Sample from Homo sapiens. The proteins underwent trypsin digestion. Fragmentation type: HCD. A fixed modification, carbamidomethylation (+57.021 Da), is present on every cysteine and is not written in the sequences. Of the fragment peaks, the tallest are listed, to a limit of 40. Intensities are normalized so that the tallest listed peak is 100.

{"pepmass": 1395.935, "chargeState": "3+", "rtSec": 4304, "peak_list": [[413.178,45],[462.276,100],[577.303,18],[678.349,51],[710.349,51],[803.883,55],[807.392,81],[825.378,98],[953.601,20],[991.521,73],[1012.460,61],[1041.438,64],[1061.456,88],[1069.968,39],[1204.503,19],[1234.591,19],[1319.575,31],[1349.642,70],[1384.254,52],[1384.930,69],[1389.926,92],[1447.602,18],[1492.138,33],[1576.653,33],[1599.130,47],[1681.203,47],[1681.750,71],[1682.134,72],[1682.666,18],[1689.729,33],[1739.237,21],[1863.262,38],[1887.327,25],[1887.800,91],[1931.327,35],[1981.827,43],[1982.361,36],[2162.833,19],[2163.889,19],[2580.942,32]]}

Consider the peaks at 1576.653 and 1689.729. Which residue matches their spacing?
The gap comes to 113.076. The residue that fits is leucine or isoleucine (L/I), residue mass 113.084.

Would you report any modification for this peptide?
No, none to report.

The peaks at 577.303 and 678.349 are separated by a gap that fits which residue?
The step is 101.046; threonine (T) has residue mass 101.048 and matches it.

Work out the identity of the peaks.
  462.28 y4
  577.30 y5 +D
  678.35 y6 +T
  807.39 y7 +E
  991.52 y9 +AI
  1234.59 y11 +QD
  1349.64 y12 +D
  803.88 y14 2+ +EK
  1012.46 y18 2+
  1069.97 y19 2+ +D
  1681.20 y29 2+
  1887.33 y33 2+
  413.18 b4
  710.35 b7 +PSL
  825.38 b8 +D
  1041.44 b10 +SE
  1204.50 b11 +Y
  1447.60 b13 +NE
  1576.65 b14 +E
  1689.73 b15 +L
  2162.83 b19
  1061.46 y19-NH3 2+
  1389.93 p-H2O 3+

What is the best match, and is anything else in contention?
HSTSPSLDSEYNEELNEDDSQSDEKDQDAIETDAMIK (confidence 0.99)

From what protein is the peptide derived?
Replication factor C subunit 1 (RFC1, P35251), residues 1085 to 1121.

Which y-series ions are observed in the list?
y4, y5, y6, y7, y9, y11, y12, y14, y18, y19, y29 and y33.